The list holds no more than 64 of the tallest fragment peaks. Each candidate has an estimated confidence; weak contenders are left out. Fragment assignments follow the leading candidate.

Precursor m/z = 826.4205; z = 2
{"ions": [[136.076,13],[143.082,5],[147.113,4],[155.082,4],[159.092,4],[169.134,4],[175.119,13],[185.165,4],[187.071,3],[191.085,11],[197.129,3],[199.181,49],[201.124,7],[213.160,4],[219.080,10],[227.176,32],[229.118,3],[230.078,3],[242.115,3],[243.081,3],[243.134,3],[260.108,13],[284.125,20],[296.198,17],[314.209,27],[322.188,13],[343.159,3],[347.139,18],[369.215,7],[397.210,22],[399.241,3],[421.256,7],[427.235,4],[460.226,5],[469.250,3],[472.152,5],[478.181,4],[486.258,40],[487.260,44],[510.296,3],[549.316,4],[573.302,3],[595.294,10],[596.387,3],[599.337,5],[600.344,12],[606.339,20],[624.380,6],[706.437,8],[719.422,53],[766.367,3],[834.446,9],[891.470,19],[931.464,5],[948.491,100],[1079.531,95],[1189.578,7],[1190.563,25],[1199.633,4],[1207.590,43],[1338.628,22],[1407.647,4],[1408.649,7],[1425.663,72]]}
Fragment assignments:
175.12,y1 +R
322.19,y2 +F
421.26,y3 +V
549.32,y4 +Q
606.34,y5 +G
719.42,y6 +L
834.45,y7 +D
891.47,y8 +G
948.49,y9 +G
1079.53,y10 +M
1207.59,y11 +Q
1338.63,y12 +M
1425.66,y13 +S
227.18,b2 +II
314.21,b3 +S
573.30,b5 +MQ
931.46,y9-NH3
1189.58,y11-H2O
1190.56,y11-NH3
595.29,y11-H2O++
1407.65,y13-H2O
1408.65,y13-NH3
296.20,b3-H2O
427.24,b4-H2O
199.18,a2
191.09,SM-CO internal
201.12,IS internal
219.08,SM internal
229.12,DL internal
230.08,GGD internal
260.11,MQ internal
343.16,GGDL internal
347.14,SMQ internal
460.23,ISMQ internal
478.18,SMQM internal
Likeliest peptide: IISMQMGGDLGQVFR
Assignment confidence: near certain
Alternatives: none
Theoretical neutral mass: 1650.8222 Da
Error: +2.6 ppm
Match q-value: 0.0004
Precursor neutral mass: 1650.826 Da

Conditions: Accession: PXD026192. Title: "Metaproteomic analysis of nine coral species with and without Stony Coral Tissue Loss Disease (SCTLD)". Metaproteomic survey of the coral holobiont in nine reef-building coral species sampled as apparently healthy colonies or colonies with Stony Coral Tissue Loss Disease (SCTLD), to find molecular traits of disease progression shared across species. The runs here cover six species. Sample details: organism: Pseudodiploria strigosa; material: coral nubbin (tissue with skeleton). The digesting enzyme was trypsin. Instrument for these spectra: Orbitrap Fusion Lumos.